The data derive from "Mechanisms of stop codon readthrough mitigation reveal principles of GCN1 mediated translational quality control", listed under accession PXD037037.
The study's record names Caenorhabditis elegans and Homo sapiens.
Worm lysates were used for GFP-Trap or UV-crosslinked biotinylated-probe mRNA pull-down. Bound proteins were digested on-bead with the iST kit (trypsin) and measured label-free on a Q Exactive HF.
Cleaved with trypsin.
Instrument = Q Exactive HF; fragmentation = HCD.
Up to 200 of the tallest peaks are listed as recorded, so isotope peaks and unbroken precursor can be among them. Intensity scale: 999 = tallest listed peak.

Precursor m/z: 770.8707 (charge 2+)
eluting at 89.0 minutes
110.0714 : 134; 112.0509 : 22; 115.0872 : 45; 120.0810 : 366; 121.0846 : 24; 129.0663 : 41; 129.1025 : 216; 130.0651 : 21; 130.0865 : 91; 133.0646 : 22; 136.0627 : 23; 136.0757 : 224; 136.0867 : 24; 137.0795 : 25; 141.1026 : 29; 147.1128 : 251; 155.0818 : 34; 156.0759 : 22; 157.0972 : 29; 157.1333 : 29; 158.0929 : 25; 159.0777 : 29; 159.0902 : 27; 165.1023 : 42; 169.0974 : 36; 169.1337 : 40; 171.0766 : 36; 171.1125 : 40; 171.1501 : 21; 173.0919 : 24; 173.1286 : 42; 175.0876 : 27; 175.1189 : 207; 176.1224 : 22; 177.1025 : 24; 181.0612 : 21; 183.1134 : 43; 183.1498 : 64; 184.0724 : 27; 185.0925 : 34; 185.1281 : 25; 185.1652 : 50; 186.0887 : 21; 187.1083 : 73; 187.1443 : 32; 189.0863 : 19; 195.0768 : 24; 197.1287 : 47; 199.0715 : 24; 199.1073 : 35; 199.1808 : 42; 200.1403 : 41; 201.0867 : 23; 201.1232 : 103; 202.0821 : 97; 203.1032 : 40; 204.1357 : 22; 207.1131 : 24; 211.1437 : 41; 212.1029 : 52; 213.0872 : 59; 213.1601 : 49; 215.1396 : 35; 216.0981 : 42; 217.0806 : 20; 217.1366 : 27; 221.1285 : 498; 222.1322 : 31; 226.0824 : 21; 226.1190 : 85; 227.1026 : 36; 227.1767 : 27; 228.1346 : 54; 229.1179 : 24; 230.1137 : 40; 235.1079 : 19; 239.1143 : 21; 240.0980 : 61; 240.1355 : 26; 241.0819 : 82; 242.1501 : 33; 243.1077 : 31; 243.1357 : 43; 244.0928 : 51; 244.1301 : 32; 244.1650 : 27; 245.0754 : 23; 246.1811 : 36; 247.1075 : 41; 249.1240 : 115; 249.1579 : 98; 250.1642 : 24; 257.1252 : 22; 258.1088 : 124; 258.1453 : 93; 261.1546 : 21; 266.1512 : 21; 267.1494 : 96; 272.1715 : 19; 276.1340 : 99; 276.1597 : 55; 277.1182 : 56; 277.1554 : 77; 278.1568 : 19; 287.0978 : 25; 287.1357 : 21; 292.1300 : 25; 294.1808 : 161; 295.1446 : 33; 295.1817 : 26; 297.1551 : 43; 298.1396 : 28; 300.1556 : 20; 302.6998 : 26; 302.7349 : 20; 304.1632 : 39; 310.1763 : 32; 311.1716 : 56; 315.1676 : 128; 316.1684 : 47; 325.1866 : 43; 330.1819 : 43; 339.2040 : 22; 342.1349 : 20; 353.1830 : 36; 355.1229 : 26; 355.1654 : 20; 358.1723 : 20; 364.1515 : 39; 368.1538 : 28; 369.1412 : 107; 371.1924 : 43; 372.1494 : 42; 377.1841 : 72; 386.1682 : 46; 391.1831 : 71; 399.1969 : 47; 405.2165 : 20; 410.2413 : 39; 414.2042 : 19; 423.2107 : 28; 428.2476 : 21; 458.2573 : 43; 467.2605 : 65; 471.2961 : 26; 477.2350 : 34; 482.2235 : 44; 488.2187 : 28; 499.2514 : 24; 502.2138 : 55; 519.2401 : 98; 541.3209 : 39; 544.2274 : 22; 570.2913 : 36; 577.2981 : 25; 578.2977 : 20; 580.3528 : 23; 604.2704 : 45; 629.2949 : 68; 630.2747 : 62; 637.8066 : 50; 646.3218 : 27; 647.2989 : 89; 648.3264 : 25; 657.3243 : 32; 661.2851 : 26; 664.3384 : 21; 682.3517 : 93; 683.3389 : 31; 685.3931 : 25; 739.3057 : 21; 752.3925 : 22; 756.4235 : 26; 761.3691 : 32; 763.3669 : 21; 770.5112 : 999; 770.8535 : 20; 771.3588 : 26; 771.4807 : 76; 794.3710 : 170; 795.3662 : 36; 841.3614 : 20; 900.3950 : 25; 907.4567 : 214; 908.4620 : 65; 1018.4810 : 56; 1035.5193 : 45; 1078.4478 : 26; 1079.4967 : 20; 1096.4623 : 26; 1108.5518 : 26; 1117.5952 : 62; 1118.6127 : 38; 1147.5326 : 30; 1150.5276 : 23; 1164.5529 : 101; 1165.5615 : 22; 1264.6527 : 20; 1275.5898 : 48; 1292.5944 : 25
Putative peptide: TFQEQLFQQDEK (99%)
Modifications: none | Monoisotopic mass: 1539.7205 Da | Precursor error: +4.1 ppm | Bond coverage: 10 of 11 | Protein match: Queuine tRNA-ribosyltransferase accessory subunit 2 (tgt-2, Q9NEU3) | Organism: Caenorhabditis elegans | Precursor neutral mass: 1539.727 Da | Residues the ladder does not order: T1-F2
Ion assignments: immonium F at 120.0810, immonium F M+1 at 121.0846, y1-H2O at 129.1025, y1-NH3 at 130.0865, y1 at 147.1128, a2 at 221.1285, a2 M+1 at 222.1322, b2 at 249.1240, y2-H2O at 258.1453, y2 at 276.1597, EQL-H2O internal at 353.1830, EQL internal at 371.1924, QQD internal at 372.1494, b3 at 377.1841, QEQ internal at 386.1682, y3 at 391.1831, b4-H2O at 488.2187, QEQL internal at 499.2514, y4-NH3 at 502.2138, y4 at 519.2401, y5-H2O at 629.2949, y5-NH3 at 630.2747, y10-H2O^2+ at 637.8066, y5 at 647.2989, y6 at 794.3710, y7 at 907.4567, y7 M+1 at 908.4620, y8-NH3 at 1018.4810, y8 at 1035.5193, y9-NH3 at 1147.5326, y9 at 1164.5529, y9 M+1 at 1165.5615, y10-NH3 at 1275.5898, y10 at 1292.5944